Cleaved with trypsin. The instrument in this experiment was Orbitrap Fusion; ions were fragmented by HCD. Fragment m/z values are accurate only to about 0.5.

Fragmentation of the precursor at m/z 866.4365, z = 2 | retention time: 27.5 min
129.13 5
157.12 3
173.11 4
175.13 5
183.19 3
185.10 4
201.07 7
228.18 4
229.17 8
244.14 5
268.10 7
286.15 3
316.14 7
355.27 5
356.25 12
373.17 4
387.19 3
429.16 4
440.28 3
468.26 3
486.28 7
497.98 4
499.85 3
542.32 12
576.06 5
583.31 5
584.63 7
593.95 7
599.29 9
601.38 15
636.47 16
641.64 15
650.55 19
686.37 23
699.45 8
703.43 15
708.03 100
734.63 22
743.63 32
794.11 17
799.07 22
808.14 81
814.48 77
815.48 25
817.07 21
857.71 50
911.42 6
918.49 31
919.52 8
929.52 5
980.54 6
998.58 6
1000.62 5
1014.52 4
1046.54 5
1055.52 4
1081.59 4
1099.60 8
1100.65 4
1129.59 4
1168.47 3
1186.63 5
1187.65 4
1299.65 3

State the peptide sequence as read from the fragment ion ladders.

The precursor sits at m/z 866.4365 with charge 2+, so the neutral mass is 1730.858 Da.

Here is the b series, read from the N-terminus and starting from a proton (1.007):
b2 228.18: +227.17 = a mass that would fit A + R, or K/Q + V, or L/I + N
b3 356.25: +128.07 = K/Q
b4 542.32: +186.07 = W
b5 599.29: +56.97 = G
b6 686.37: +87.08 = S
b7 814.48: +128.11 = K/Q
b8 911.42: +96.94 = P
b9 998.58: +87.16 = S
b10 1099.60: +101.02 = T
b11 1186.63: +87.03 = S
b12 1299.65: +113.02 = L/I
The gap from the last b ion to the whole peptide (MH+, less water) is 414.21, which corresponds to an unassigned stretch

Result: {227.17}(K/Q)WGS(K/Q)PSTSL{414.21}, incomplete where a mass is shown. Read L as L or I.

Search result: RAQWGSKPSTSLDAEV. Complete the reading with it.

RA accounts for the 227.17 gap (calc. 227.138).
DAEV accounts for the 414.21 gap (calc. 414.175).
The peptide's calculated mass is 1730.859 Da.

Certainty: confident, 99%
What each peak is:
  708.03 b13++
  808.14 b15++
  814.48 b7
  857.71 parent-H2O++
  743.63 b14++
  918.49 y9
  815.48 b7 M+1
  686.37 b6
  734.63 b14-H2O++ or y7
  799.07 b15-H2O++
  650.55 b12++
  542.32 b4
  356.25 b3
  599.29 b5
  229.17 y2-H2O
  1099.60 b10
  919.52 y9 M+1
  980.54 b9-H2O
  911.42 b8
  998.58 b9
  1186.63 b11
  129.13 a1
  1046.54 y10
  1081.59 b10-H2O
  1187.65 b11 M+1
  228.18 b2
  1100.65 b10 M+1
  1299.65 b12